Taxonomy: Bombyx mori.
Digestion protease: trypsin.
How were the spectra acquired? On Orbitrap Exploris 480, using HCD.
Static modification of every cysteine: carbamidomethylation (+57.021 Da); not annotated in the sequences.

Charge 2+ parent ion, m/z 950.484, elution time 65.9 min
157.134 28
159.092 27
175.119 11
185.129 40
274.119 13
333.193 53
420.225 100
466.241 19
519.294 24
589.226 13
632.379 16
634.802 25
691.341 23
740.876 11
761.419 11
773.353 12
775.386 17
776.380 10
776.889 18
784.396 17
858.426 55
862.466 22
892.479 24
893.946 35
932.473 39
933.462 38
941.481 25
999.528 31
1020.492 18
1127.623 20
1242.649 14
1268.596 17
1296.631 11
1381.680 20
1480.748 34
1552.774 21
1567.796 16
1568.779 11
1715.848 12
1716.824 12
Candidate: IAYGD[-18.0106]GVDKHTELVSWK (confidence 85%)
PTMs: dehydration on D5
Theoretical neutral mass: 1898.9527 Da
Intensity explained: 80%
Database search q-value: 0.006
Ion assignments:
a2	157.134
imm W	159.092
b2	185.129
internal-SW	274.119
y2	333.193
y3	420.225
y4	519.294
y5	632.379
b12^2	634.802
b13^2	691.341
b14^2	740.876
y6	761.419
b8	773.353
b15-18^2	775.386
y14^2	776.889
b15^2	784.396
y15^2	858.426
y7	862.466
y16^2	893.946
p-18^2	941.481
y8	999.528
b10-18	1020.492
y9	1127.623
y10	1242.649
b12	1268.596
b13	1381.680
b14	1480.748
y14	1552.774
b15	1567.796
y15	1715.848